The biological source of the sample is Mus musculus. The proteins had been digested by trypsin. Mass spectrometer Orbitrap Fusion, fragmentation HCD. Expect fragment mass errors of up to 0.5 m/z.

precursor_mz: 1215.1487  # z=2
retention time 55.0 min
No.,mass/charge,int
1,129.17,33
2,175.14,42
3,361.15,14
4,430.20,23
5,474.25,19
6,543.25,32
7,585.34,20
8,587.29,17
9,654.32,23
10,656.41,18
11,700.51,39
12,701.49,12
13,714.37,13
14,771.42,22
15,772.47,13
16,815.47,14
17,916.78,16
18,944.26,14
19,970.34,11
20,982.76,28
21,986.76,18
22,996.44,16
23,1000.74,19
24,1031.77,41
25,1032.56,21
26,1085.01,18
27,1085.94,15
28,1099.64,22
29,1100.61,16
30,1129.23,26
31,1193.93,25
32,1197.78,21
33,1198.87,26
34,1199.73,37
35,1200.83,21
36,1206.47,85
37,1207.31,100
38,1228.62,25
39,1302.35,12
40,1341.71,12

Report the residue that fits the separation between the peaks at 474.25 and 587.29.
The match is leucine or isoleucine (L/I): gap 113.04, residue mass 113.08.

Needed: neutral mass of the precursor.
Applying (m/z − 1.00728) × 2 yields 2428.283 Da.

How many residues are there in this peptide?
Length: 22 residues.

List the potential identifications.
{"TAKEIIDNTSKENGIDIILADR": "99%"}

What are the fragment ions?
1206.47 (precursor-H2O++) | 175.14 (y1) | 700.51 (y6) | 543.25 (b5) | 1129.23 (y20++) | 1228.62 (y11) | 430.20 (b4) | 1099.64 (y10) | 771.42 (b7) | 1000.74 (y18++) | 474.25 (y4) | 656.41 (b6) | 587.29 (y5) | 1100.61 (y10 isotope) | 944.26 (y17++) | 361.15 (y3) | 815.47 (y7) | 772.47 (b7 isotope) | 701.49 (y6 isotope)

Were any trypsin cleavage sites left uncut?
2 left uncut: after K3 and K11.